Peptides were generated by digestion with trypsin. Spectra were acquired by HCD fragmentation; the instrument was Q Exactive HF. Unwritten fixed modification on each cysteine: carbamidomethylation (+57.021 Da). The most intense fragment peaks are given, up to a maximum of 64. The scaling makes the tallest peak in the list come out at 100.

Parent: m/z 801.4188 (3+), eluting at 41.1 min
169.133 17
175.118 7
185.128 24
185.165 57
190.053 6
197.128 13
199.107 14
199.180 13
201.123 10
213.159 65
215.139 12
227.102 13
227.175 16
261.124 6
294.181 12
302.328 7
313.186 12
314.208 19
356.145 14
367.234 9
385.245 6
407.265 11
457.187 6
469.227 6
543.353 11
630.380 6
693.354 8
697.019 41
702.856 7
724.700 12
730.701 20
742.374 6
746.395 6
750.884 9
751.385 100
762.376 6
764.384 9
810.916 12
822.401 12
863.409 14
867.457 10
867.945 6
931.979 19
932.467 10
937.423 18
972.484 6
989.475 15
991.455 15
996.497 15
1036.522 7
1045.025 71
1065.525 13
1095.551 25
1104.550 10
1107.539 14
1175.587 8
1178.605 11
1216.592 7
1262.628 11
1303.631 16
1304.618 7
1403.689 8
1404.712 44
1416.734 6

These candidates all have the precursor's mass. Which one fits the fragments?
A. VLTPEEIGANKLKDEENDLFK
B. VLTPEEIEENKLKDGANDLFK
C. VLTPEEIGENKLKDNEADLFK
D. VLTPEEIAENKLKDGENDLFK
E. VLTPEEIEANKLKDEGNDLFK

Select E (VLTPEEIEANKLKDEGNDLFK). Tally of matched b and y ions: 10 for A, 12 for B, 10 for C, 14 for D and 16 for E.

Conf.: 99%
Marked peaks: 185.165 (a2) | 197.128 (internal-LT-H2O) | 199.107 (internal-TP) | 213.159 (b2) | 215.139 (internal-LT) | 227.102 (internal-PE) | 294.181 (y2) | 314.208 (b3) | 356.145 (internal-PEE) | 407.265 (y3) | 469.227 (internal-PEEI) | 693.354 (y6) | 697.019 (y18+++) | 730.701 (y19+++) | 746.395 (y13++) | 810.916 (y14++) | 822.401 (y7) | 867.457 (y15++) | 931.979 (y16++) | 932.467 (b17-NH3++) | 937.423 (y8) | 996.497 (y17++) | 1036.522 (y18-NH3++) | 1045.025 (y18++) | 1065.525 (y9) | 1095.551 (y19++) | 1178.605 (y10)